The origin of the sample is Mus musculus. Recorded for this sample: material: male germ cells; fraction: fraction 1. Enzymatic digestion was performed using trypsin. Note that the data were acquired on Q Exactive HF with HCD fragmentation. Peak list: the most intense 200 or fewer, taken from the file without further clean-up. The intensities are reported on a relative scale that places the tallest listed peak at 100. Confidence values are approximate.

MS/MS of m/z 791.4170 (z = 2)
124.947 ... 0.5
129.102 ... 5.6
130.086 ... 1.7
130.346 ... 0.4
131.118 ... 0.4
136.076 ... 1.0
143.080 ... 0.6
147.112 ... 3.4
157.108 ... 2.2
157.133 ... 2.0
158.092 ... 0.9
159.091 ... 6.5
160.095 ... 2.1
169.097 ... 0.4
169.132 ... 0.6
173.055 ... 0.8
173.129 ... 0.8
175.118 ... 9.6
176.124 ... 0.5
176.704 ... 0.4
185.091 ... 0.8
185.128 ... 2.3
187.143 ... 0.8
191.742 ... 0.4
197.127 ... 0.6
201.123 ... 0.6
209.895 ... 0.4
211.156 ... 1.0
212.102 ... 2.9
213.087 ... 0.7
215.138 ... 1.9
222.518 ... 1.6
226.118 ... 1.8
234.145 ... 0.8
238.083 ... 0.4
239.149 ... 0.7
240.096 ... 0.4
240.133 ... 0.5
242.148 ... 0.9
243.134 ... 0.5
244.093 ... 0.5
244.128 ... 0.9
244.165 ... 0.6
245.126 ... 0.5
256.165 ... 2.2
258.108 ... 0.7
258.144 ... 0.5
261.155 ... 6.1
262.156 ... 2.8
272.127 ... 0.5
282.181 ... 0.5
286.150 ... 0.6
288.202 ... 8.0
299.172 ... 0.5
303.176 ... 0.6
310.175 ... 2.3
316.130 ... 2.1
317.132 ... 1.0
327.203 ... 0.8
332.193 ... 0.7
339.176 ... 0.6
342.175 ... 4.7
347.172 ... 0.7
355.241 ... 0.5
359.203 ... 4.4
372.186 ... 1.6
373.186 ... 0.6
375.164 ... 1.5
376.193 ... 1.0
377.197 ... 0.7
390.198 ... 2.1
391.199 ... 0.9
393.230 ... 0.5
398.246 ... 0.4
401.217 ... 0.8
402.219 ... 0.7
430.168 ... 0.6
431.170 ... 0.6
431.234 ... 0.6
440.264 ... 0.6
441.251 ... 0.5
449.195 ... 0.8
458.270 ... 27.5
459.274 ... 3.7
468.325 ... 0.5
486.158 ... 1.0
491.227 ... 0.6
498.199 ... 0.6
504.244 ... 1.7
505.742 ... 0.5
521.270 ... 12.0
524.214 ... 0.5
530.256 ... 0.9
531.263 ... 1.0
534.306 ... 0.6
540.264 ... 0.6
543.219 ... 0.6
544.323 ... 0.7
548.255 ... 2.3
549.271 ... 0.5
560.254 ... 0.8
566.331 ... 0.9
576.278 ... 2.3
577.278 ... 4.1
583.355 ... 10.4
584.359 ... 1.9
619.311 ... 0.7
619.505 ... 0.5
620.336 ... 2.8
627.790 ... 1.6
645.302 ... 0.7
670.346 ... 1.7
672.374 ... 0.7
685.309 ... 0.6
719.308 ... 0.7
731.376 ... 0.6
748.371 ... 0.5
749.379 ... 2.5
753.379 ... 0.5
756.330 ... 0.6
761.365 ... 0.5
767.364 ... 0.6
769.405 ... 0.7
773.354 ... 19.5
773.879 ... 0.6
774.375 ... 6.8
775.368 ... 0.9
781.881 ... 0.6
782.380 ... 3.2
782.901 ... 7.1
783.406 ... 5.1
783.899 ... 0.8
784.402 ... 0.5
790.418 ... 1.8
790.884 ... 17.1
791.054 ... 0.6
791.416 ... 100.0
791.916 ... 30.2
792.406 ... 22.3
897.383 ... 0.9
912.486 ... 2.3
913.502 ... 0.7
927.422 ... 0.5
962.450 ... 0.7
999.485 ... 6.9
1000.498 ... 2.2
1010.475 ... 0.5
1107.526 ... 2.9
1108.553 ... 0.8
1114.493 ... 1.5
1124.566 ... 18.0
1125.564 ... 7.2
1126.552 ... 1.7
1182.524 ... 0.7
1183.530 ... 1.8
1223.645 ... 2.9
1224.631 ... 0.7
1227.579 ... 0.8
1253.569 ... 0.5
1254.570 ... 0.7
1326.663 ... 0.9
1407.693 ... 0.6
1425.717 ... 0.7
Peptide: RVVIDNTNPDVPSR 99%
Mods: none; Chemical formula: C66H112N22O23; Share of listed intensity explained: 55%; Bonds covered: 9 of 13; Organism: Mus musculus; Measured neutral mass: 1580.819 Da; Order not shown by the fragments: N6-N8, P9-D10, P12-S13
Marked peaks: y(1)-H2O = 157.108 | y(1)-NH3 = 158.092 | internal-VP-CO = 169.132 | y(1) = 175.118 | internal-PS = 185.091 | internal-VP = 197.127 | internal-NP = 212.102 | internal-PD = 213.087 | b(2)-NH3 = 239.149 | y(2)-NH3 = 245.126 | y(3)-NH3 = 342.175 | b(3) = 355.241 | y(3) = 359.203 | y(4)-H2O = 440.264 | y(4)-NH3 = 441.251 | y(4) = 458.270 | y(4) iso1 = 459.274 | b(4) = 468.325 | b(5)-NH3 = 566.331 | b(5) = 583.355 | b(5) iso1 = 584.359 | y(6) = 670.346 | y(7)-NH3 = 767.364 | precursor-NH3++ = 782.901 | precursor-NH3++ iso1 = 783.406 | precursor++ = 791.416 | precursor++ iso1 = 791.916 | b(8) = 912.486 | y(9) = 999.485 | b(10)-NH3 = 1107.526 | y(10) = 1114.493 | b(10) = 1124.566 | b(10) iso1 = 1125.564 | b(11) = 1223.645 | y(11) = 1227.579 | y(12) = 1326.663 | b(13) = 1407.693 | y(13) = 1425.717